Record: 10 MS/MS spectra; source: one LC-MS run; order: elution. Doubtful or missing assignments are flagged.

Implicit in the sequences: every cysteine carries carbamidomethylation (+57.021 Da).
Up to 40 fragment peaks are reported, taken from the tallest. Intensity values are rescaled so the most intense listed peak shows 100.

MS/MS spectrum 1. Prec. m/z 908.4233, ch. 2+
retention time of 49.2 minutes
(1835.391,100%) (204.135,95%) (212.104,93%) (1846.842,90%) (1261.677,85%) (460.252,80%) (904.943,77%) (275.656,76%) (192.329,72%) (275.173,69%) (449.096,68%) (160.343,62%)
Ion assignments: 204.135 y2 | 212.104 b3 | 460.252 y6 | 275.173 y3
Best match: GPGASADTGVGTGEGAAGAGAGK (prob. 55%)
Observed mass: 1814.832 Da

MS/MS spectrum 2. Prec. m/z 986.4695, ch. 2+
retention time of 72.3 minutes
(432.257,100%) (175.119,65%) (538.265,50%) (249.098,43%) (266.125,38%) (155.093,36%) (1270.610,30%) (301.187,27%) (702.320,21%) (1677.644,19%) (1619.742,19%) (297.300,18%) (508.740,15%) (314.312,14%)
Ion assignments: 432.257 y4 | 175.119 y1 | 249.098 b2-NH3 | 266.125 b2 | 1270.610 y16 | 702.320 b6
Best match: HQSTTFGVAGGGGGGGPDGLSR (prob. 60%)
Observed mass: 1970.924 Da

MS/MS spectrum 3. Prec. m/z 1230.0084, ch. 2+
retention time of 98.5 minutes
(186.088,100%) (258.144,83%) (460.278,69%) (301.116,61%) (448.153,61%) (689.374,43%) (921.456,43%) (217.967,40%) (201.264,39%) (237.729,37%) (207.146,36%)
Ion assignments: 186.088 b2 | 258.144 y2-H2O | 460.278 y4 | 301.116 b3 | 448.153 b4 | 689.374 y6
Best match: NADM[Oxidation]SEEM[Oxidation]QADAVDCATQALEK (prob. 60%)
Observed mass: 2458.002 Da

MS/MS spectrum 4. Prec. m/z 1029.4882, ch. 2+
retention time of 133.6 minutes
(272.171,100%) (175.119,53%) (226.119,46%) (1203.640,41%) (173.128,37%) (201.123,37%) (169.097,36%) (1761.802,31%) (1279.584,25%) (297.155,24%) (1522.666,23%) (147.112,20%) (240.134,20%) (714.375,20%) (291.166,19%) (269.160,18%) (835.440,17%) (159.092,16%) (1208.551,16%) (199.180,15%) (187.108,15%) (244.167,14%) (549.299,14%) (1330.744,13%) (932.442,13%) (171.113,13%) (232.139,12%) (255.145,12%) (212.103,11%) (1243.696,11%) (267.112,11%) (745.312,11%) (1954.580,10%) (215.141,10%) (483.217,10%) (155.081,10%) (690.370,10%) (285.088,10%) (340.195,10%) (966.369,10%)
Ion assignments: 175.119 y1 | 226.119 b3 | 1761.802 y18 | 1279.584 y12 | 297.155 b4 | 1522.666 y15 | 240.134 int. APA | 714.375 y7 | 269.160 a4 | 159.092 imm. W | 1208.551 y11 | 932.442 y9 | 232.139 y2 | 483.217 int. PAAGAD
Best match: AGPAPAAGADAFEMSPWGAAGR (prob. 90%)
Mods: none
Calculated monoisotopic mass: 2056.9425 Da
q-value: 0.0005
Observed mass: 2056.962 Da
Order not fixed by the main ion series: A1-P3, P5-A7, G8-D10, F12-E13, M14-S15, P16-A20

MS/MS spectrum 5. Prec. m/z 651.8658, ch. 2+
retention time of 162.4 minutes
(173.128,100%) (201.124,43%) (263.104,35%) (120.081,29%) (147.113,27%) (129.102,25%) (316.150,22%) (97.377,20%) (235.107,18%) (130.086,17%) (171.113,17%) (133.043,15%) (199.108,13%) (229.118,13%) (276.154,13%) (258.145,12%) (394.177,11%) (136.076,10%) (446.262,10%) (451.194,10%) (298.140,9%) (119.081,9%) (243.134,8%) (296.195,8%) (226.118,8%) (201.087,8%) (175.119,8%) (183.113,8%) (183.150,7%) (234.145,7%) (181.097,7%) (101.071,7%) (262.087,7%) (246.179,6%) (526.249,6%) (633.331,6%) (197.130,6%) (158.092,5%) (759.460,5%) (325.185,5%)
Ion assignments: 173.128 a2 | 201.124 b2 | 147.113 y1 | 129.102 y1-H2O | 316.150 b3 | 130.086 y1-NH3 | 229.118 int. LD | 446.262 y4 | 298.140 b3-H2O | 201.087 int. AE | 183.113 b2-H2O | 246.179 y2 | 526.249 b5-H2O | 759.460 y7
Best match: SLDLDSIIAEVK (prob. 90%)
Mods: none
Calculated monoisotopic mass: 1301.7078 Da
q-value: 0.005
Observed mass: 1301.717 Da
Order not fixed by the main ion series: S1-L2, L4-D5, S6-I8, A9-E10

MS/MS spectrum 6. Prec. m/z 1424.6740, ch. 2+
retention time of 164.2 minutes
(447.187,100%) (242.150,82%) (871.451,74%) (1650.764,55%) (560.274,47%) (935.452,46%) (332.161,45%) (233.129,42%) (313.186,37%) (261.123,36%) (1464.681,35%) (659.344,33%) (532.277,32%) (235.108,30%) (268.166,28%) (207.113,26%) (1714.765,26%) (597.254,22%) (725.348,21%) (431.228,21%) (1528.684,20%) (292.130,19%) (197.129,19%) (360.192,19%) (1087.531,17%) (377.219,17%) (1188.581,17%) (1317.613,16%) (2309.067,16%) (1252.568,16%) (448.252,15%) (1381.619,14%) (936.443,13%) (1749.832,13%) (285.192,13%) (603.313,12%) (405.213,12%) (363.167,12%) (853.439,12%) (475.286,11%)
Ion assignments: 242.150 b3 | 871.451 y8-CH4SO | 1650.764 y14-CH4SO | 935.452 y8 | 1464.681 y13-CH4SO | 1714.765 y14 | 1528.684 y13 | 1087.531 y10-CH4SO | 377.219 a4 | 1188.581 y11-CH4SO | 1317.613 y12-CH4SO | 1252.568 y11 | 1381.619 y12 | 1749.832 y15-CH4SO | 405.213 b4 | 475.286 y4
Best match: GLAYAPYADLVWFETSEPSM[Oxidation]EEAKK (prob. 90%)
Mods: oxidation on M20
Calculated monoisotopic mass: 2847.3313 Da
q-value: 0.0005
Observed mass: 2847.333 Da
Order not fixed by the main ion series: G1-A3, A5-V11, T15-E17, P18-E21, E22-K25

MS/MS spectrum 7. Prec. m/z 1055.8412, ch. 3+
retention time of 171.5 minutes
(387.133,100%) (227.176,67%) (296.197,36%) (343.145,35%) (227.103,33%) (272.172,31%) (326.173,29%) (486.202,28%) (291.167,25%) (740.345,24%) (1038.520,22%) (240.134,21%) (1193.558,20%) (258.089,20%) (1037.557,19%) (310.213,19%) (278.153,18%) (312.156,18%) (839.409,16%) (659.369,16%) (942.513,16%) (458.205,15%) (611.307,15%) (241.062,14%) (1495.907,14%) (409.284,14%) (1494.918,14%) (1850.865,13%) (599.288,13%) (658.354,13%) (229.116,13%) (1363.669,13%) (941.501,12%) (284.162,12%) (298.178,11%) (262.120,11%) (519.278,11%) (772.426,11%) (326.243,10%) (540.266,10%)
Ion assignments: 387.133 b3 | 343.145 int. PNM | 326.173 int. PEV | 486.202 b4 | 1193.558 y10 | 258.089 b2 | 278.153 y2 | 458.205 a4 | 1850.865 y17 | 599.288 b5 | 1363.669 y12
Best match: CPEVLFNPNMIGMEAVGIHDTTFNSIMK (prob. 90%)
Mods: only the fixed ones
Calculated monoisotopic mass: 3164.4803 Da
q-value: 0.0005
Observed mass: 3164.502 Da
Order not fixed by the main ion series: C1-P2, F6-I11, G12-V16, G17-I18, H19-I26, M27-K28

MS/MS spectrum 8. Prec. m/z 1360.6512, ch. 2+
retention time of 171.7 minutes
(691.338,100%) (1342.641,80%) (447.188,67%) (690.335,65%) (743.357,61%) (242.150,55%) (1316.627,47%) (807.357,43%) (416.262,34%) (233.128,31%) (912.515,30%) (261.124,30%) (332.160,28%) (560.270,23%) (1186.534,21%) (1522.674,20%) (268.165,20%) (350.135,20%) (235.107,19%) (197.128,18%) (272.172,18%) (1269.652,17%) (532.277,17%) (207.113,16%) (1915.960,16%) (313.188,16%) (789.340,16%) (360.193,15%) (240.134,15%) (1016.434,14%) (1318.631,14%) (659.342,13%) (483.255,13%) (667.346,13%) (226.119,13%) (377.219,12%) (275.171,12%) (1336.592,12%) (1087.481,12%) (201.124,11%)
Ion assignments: 743.357 y7-CH4SO | 242.150 b3 | 807.357 y7 | 1522.674 y13-CH4SO | 789.340 y7-H2O | 1336.592 y12-CH4SO | 201.124 y2-NH3
Best match: GLAYAPYADLVWFETSEPSM[Oxidation]EEAK (prob. 60%)
Observed mass: 2719.288 Da

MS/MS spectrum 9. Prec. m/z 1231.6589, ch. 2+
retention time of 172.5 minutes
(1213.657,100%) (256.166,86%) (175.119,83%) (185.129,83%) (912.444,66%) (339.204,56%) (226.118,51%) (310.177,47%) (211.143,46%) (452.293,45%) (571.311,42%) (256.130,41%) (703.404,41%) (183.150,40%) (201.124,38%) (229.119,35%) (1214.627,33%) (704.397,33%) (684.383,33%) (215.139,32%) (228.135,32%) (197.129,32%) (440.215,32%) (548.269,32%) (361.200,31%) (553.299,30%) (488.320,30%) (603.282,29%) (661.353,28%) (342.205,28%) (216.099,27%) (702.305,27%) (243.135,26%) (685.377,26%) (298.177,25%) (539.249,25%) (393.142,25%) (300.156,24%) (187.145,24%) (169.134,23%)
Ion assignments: 256.166 b3 | 185.129 b2 | 912.444 y7 | 310.177 y2 | 603.282 int. PLYND | 342.205 int. DLL | 702.305 y5 | 539.249 y4 | 393.142 int. YND | 300.156 int. ALD
Best match: LAALDKLEDLLLAGNPLYNDYK (prob. 90%)
Mods: none
Calculated monoisotopic mass: 2461.3104 Da
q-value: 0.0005
Observed mass: 2461.303 Da
Order not fixed by the main ion series: L1-A2, L4-N15, P16-L17, N19-D20, Y21-K22

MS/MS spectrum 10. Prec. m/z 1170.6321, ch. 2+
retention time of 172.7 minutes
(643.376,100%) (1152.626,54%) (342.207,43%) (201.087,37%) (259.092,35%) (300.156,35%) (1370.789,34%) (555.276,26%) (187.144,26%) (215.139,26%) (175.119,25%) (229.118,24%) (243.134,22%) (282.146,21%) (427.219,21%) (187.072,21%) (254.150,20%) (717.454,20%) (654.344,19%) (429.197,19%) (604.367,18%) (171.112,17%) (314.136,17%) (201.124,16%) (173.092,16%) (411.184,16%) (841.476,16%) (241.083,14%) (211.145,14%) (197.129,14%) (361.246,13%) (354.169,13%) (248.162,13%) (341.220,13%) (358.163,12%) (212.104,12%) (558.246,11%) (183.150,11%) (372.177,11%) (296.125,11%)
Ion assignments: 201.087 b2 | 300.156 b3 | 1370.789 y13 | 555.276 int. PSELQ | 282.146 b3-H2O | 427.219 int. ELPS | 717.454 y7 | 654.344 int. PSELQV | 429.197 b4 | 604.367 y6 | 314.136 int. PSE | 173.092 a2 | 411.184 b4-H2O | 361.246 y3 | 354.169 int. EEL-H2O | 248.162 y2 | 341.220 int. LQV | 358.163 int. VEE | 558.246 b5 | 372.177 int. EEL | 296.125 int. PSE-H2O
Best match: EAVEELGELPSELQVLGSVLTK (prob. 90%)
Mods: none
Calculated monoisotopic mass: 2339.2472 Da
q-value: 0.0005
Observed mass: 2339.250 Da
Order not fixed by the main ion series: E1-A2, L6-L9, P10-V15, G17-V19, T21-K22

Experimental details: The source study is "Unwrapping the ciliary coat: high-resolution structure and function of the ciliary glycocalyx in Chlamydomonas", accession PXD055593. Sample organism: Chlamydomonas reinhardtii. Digestion: trypsin. MS/MS on Q Exactive HF, fragmentation by HCD.